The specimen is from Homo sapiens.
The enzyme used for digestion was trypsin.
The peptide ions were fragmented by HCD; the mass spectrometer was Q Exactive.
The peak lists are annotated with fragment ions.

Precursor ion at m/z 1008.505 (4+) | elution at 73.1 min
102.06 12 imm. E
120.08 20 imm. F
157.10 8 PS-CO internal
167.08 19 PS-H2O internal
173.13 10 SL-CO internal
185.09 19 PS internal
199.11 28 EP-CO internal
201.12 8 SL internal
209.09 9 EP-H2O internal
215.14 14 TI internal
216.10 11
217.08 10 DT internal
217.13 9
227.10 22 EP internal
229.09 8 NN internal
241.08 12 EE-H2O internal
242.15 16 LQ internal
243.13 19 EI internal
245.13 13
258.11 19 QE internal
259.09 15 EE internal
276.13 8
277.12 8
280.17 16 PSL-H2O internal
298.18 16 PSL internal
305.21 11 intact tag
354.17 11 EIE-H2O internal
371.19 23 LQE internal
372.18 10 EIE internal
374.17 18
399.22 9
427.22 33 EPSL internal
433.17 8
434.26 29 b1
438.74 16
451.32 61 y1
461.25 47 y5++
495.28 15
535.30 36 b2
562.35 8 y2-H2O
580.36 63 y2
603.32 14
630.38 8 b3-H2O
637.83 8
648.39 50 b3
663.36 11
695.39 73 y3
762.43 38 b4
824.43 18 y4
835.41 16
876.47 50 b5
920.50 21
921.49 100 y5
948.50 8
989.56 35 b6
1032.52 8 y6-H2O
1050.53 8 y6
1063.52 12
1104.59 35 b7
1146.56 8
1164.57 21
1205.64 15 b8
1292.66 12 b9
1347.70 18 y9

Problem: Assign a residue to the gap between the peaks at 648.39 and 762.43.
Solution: Delta = 114.04; match: asparagine (N) (residue mass 114.04).

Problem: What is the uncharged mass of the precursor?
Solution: That works out to 4029.991 Da: (m/z − 1.00728) × 4.

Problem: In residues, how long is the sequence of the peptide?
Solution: The peptide is 30 residues long.

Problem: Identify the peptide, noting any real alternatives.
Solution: [TMTpro]-ETINNLDTSSSDFTILQEIEEPSLEPEN[Deamidated]EK[TMTpro] (confident)

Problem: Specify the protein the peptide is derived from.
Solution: Scaffold attachment factor B1 (SAFB, Q15424), residues 187 to 216.

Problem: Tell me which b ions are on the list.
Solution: b1, b2, b3, b4, b5, b6, b7, b8 and b9.